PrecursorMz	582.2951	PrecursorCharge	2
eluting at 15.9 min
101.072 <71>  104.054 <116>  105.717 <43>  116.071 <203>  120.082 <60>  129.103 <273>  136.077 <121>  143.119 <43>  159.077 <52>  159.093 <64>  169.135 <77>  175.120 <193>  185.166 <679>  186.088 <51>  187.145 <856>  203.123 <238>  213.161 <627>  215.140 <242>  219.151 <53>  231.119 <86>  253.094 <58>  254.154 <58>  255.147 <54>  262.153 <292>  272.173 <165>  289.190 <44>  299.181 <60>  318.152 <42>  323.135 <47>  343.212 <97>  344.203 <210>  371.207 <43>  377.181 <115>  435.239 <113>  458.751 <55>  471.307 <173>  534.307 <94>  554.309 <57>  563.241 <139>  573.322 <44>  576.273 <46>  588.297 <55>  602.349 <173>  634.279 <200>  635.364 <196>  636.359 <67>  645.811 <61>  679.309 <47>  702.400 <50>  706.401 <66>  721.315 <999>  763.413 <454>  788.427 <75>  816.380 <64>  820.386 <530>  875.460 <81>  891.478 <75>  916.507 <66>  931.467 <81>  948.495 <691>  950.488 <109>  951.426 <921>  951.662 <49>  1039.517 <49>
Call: VIMVSAADDSR (confidence 0.99)
Calculated mass: 1162.5652 Da
Bond coverage: 8 of 10
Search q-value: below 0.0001
Labelled peaks:
- 104.054: immonium M
- 159.077: internal SA
- 175.120: y1
- 185.166: a2
- 203.123: internal MV-CO
- 213.161: b2
- 231.119: internal MV
- 262.153: y2
- 318.152: internal MVS
- 344.203: b3
- 377.181: y3
- 563.241: y5
- 634.279: y6
- 721.315: y7
- 820.386: y8
- 951.426: y9
Likely interfering peptide: TLGQGATVYPR, charge 2, m/z 581.82; its peaks: b2 215.140, y2 272.173, y3 435.239, y4 534.307, y7 763.413, y8 891.478, y9 948.495

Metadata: Conditions of this sample: material: cells; genotype: wild type; treatment: electron donor: ethanol; dose: 20 mM; medium: sulfate basal medium with cobalt and vitamin B12; time: mid-exponential phase. The protease used was trypsin. MS2 spectra: HCD, acquired on Orbitrap Exploris 480.